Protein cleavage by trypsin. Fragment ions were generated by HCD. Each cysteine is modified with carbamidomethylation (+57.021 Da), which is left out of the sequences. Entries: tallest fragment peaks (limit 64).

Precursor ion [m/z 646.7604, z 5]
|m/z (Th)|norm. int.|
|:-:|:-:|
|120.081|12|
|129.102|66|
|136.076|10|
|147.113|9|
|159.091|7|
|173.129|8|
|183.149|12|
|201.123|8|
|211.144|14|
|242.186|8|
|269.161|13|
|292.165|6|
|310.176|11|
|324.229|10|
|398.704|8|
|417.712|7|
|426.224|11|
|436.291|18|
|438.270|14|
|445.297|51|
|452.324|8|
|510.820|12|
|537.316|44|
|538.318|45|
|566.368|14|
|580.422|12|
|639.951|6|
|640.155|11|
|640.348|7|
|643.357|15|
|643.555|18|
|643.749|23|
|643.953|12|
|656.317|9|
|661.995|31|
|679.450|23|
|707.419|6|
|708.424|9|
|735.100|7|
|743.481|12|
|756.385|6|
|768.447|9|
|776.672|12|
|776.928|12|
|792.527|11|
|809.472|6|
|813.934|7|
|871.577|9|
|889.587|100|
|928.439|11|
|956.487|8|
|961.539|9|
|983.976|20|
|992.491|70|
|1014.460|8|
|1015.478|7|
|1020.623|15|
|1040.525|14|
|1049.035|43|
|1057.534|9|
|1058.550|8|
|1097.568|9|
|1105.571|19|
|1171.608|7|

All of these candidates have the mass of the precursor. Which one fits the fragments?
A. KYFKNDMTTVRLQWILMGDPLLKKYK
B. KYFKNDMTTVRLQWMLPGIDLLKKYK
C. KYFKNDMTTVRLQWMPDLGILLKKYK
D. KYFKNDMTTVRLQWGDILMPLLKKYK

Pick D, KYFKNDMTTVRLQWGDILMPLLKKYK.

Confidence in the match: confident, 99%
Marked peaks: immonium F = 120.081; y1-18 = 129.102; immonium Y = 136.076; y1 = 147.113; immonium W = 159.091; int. TV-28 = 173.129; int. PL-28 = 183.149; int. TV = 201.123; int. PL = 211.144; int. LK = 242.186; b2 = 292.165; y2 = 310.176; int. PLL = 324.229; b6(2+) = 398.704; y3 = 438.270; y7(2+) = 445.297; int. PLLK = 452.324; y8(2+) = 510.820; y4 = 566.368; int. PLLKK = 580.422; p-17(5+) = 643.357; p-17(5+)+i = 643.555; p-17(5+)+2i = 643.749; p-17(5+)+3i = 643.953; b16(3+) = 661.995; y5 = 679.450; int. PLLKKY = 743.481; y19(3+) = 768.447; y6 = 792.527; y7 = 889.587; b16-17(2+) = 983.976; b16(2+) = 992.491; y8 = 1020.623; b17-17(2+) = 1040.525; b17(2+) = 1049.035; b18(2+) = 1105.571